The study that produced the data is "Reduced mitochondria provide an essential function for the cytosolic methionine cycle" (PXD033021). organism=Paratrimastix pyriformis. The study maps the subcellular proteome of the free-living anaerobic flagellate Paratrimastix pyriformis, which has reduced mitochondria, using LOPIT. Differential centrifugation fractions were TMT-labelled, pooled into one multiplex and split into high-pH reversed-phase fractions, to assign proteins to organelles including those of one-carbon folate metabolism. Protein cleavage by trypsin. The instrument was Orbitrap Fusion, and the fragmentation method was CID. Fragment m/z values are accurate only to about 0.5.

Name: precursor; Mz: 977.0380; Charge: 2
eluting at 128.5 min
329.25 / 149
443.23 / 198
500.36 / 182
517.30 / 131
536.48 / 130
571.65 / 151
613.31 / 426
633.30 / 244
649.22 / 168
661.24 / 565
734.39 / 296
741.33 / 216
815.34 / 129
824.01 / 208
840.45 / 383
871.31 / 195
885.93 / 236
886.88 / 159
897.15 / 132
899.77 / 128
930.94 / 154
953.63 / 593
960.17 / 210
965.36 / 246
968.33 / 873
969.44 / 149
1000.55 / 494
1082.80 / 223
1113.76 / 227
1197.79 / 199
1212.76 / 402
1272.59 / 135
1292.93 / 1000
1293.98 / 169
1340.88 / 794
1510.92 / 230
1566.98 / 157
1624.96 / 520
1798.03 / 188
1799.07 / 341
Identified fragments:
ion	m/z
b1	329.25
y5	613.31
a4	633.30
b4	661.24
y6 or b5-NH3	741.33
y7	840.45
b6	871.31
y8	953.63
precursor-H2O 2+	968.33
b7	1000.55
y9	1082.80
b8	1113.76
b9	1212.76
y11	1292.93
y11 isotope	1293.98
b10	1340.88
b12	1566.98
y14	1624.96
Best match: [+229.1629]-VN[+0.9840]GC[+57.0215]PIELVQPEVLR (confidence 45%)